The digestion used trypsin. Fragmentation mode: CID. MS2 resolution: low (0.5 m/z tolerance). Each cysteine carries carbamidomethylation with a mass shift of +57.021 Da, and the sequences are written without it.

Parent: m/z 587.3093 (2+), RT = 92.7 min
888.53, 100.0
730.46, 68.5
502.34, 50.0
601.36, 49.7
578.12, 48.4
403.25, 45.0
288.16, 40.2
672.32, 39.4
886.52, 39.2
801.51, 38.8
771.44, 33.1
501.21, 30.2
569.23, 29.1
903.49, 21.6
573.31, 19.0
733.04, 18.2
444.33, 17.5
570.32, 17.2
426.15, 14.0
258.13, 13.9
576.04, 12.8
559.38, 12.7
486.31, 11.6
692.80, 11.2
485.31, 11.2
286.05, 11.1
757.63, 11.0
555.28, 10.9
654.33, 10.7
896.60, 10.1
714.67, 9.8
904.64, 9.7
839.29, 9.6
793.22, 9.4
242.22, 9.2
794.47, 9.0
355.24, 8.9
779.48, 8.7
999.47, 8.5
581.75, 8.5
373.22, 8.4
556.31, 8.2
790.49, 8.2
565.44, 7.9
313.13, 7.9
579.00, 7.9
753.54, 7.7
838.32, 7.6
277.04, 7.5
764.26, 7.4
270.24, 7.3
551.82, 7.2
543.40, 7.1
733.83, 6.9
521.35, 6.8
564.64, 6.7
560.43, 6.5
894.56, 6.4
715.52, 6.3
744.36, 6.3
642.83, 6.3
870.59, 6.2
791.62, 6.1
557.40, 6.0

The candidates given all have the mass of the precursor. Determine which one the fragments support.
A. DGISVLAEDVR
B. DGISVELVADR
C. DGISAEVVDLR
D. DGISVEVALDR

C - DGISAEVVDLR. The b and y ions that match come to 7 for A, 10 for B, 16 for C and 11 for D.

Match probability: 0.99
Fragment annotation: 888.53 y8, 730.46 y6, 502.34 y4, 601.36 y5, 578.12 precursor-H2O(2+), 403.25 y3, 288.16 y2, 672.32 b7, 886.52 b9, 801.51 y7, 771.44 b8, 501.21 y9(2+), 573.31 b6, 444.33 b5, 426.15 b5-H2O, 258.13 a3, 485.31 y4-NH3, 286.05 b3, 555.28 b6-H2O, 654.33 b7-H2O, 355.24 b4-H2O, 999.47 b10, 373.22 b4, 753.54 b8-H2O, 270.24 y2-H2O, 870.59 y8-H2O